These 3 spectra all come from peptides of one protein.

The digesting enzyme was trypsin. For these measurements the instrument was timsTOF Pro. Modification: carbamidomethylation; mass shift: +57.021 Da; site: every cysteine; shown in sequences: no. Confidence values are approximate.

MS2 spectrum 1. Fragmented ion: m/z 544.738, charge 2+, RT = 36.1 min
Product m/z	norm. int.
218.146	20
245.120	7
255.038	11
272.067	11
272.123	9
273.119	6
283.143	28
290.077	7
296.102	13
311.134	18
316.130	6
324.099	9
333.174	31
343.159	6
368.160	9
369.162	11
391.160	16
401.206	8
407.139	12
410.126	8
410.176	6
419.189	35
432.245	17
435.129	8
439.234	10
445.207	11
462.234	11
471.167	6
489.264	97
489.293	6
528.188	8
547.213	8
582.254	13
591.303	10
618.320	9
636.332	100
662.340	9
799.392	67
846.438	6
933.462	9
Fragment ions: 636.332 [y6]; 489.264 [y5]; 799.392 [y7]; 419.189 [internal FGVD]; 333.174 [y3]; 283.143 [internal YF-CO]; 218.146 [y2]; 311.134 [internal YF]; 432.245 [y4]; 296.102 [internal CY-CO]; 272.067 [b2-H2O]; 618.320 [y6-H2O]; 368.160 [internal YFG]; 272.123 [internal GVD]; 324.099 [internal CY]; 435.129 [b3-H2O]; 528.188 [internal CYFG]; 290.077 [b2]; 343.159 [internal GVDA]; 471.167 [internal CYF]
Putative IDs:
1) ECYFGVDAK (0.99)

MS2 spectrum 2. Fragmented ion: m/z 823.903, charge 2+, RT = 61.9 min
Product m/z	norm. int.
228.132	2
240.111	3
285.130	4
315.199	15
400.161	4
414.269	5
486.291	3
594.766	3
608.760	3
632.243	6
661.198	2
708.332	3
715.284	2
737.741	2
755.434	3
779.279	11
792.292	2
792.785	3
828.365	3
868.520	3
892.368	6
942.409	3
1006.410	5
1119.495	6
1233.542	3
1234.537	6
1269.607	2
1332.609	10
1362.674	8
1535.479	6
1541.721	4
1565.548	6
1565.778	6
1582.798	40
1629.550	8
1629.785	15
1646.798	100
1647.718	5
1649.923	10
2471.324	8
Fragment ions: 1646.798 [parent]; 315.199 [y3]; 779.279 [b6]; 1332.609 [b11]; 1362.674 [y12]; 892.368 [b7]; 632.243 [b5]; 1119.495 [b9]; 414.269 [y4]; 1006.410 [b8]; 285.130 [b2]; 400.161 [b3]; 942.409 [b8-CH4SO]; 608.760 [b10-NH3^2]; 755.434 [y7]; 868.520 [y8]; 828.365 [b7-CH4SO]; 1233.542 [b10]; 715.284 [b6-CH4SO]
Putative IDs:
1) HFDMTM[Oxidation]INLNVPAK (0.90)
2) HFDM[Oxidation]TMINLNVPAK (0.10)
The doubt is over which residue is modified.

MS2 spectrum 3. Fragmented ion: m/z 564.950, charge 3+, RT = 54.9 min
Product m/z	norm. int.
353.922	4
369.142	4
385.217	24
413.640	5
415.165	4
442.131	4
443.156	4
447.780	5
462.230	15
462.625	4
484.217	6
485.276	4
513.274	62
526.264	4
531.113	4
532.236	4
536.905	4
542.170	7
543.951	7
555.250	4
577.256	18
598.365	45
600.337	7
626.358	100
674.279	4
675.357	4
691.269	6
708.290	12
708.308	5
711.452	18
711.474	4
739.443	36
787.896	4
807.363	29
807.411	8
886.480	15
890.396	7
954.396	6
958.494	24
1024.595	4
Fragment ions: 626.358 [b5]; 513.274 [b4]; 598.365 [a5]; 739.443 [b6]; 807.363 [y7]; 385.217 [b3]; 711.452 [a6]; 577.256 [y5]; 886.480 [b7]; 462.230 [y4]; 708.290 [y6]; 890.396 [y8-CH4SO]; 691.269 [y6-NH3]; 954.396 [y8]
Putative IDs:
1) RIDQLIM[Oxidation]VMDSNNK (0.99)

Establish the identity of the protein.
DBH-like monooxygenase protein 2 homolog (LOC113120504, A0A6P6RLI1, Carassius auratus).

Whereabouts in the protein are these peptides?
HFDMTMINLNVPAK (191-204), ECYFGVDAK (256-264), RIDQLIMVMDSNNK (518-531).

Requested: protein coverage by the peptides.
7% coverage, from 37 of 565 residues.